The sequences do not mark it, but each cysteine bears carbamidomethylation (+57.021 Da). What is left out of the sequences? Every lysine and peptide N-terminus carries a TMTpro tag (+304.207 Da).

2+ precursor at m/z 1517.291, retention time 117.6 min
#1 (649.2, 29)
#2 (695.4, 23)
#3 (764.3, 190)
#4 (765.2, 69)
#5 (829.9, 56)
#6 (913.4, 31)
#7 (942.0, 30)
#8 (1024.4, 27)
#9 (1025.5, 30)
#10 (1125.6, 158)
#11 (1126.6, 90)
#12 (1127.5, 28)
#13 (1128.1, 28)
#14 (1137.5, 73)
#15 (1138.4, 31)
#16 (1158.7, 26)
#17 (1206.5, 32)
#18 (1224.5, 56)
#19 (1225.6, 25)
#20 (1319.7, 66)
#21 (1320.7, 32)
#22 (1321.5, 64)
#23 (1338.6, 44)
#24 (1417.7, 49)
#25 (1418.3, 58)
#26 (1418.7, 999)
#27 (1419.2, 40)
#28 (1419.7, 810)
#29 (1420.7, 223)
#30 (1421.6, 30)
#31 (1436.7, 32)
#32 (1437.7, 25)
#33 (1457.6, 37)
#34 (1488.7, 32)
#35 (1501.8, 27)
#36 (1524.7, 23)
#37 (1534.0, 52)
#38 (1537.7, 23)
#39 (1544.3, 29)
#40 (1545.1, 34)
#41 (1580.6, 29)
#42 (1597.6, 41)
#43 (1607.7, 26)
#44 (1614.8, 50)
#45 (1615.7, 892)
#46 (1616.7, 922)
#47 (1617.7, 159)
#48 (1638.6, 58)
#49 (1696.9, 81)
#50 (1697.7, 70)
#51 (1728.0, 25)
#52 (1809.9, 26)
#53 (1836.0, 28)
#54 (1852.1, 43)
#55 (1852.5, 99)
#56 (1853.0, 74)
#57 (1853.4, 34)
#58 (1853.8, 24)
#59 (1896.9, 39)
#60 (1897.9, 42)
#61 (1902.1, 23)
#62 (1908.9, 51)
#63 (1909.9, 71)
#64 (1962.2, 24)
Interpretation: SQEDPYLSIYDPPVPDFAIMK (99%)
Chemical formula: C128[13C]14H215N25[15N]4O41S
Matched intensity: 61%
Bond coverage: 10 of 20
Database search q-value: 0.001
From protein: Mannose-6-phosphate isomerase (MPI, G7MYC5)
Location: 329-349
Protein's organism: Macaca mulatta
Order not shown by the fragments: S1-E3, P5-Y6, Y10-D11, P12-V14, P15-D16, F17-A18, I19-K21
Ion assignments:
#1 (649.2, 29) (b3)
#2 (695.4, 23) (y3)
#3 (764.3, 190) (b4)
#4 (765.2, 69) (b4 isotope)
#5 (829.9, 56) (?)
#6 (913.4, 31) (y5)
#7 (942.0, 30) (?)
#8 (1024.4, 27) (b6)
#9 (1025.5, 30) (?)
#10 (1125.6, 158) (y7)
#11 (1126.6, 90) (y7 isotope)
#12 (1127.5, 28) (?)
#13 (1128.1, 28) (?)
#14 (1137.5, 73) (b7)
#15 (1138.4, 31) (b7 isotope)
#16 (1158.7, 26) (?)
#17 (1206.5, 32) (?)
#18 (1224.5, 56) (b8)
#19 (1225.6, 25) (b8 isotope)
#20 (1319.7, 66) (b9-H2O)
#21 (1320.7, 32) (?)
#22 (1321.5, 64) (?)
#23 (1338.6, 44) (?)
#24 (1417.7, 49) (?)
#25 (1418.3, 58) (?)
#26 (1418.7, 999) (y10)
#27 (1419.2, 40) (?)
#28 (1419.7, 810) (?)
#29 (1420.7, 223) (?)
#30 (1421.6, 30) (?)
#31 (1436.7, 32) (?)
#32 (1437.7, 25) (?)
#33 (1457.6, 37) (?)
#34 (1488.7, 32) (?)
#35 (1501.8, 27) (?)
#36 (1524.7, 23) (?)
#37 (1534.0, 52) (?)
#38 (1537.7, 23) (?)
#39 (1544.3, 29) (?)
#40 (1545.1, 34) (?)
#41 (1580.6, 29) (?)
#42 (1597.6, 41) (b11-H2O)
#43 (1607.7, 26) (?)
#44 (1614.8, 50) (?)
#45 (1615.7, 892) (b11)
#46 (1616.7, 922) (b11 isotope)
#47 (1617.7, 159) (?)
#48 (1638.6, 58) (?)
#49 (1696.9, 81) (y12)
#50 (1697.7, 70) (y12 isotope)
#51 (1728.0, 25) (?)
#52 (1809.9, 26) (?)
#53 (1836.0, 28) (?)
#54 (1852.1, 43) (?)
#55 (1852.5, 99) (?)
#56 (1853.0, 74) (?)
#57 (1853.4, 34) (?)
#58 (1853.8, 24) (?)
#59 (1896.9, 39) (y14)
#60 (1897.9, 42) (y14 isotope)
#61 (1902.1, 23) (?)
#62 (1908.9, 51) (b14)
#63 (1909.9, 71) (b14 isotope)
#64 (1962.2, 24) (?)

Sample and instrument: The sample comes from Macaca mulatta. Sample conditions: run type: fraction series; material: seminal fluid; mixed conditions: pre-THC, moderate THC, heavy THC and post-discontinuation samples plus pooled reference. The enzyme used for digestion was trypsin. Measured on Orbitrap Fusion. MS2 resolution: low (0.5 m/z tolerance).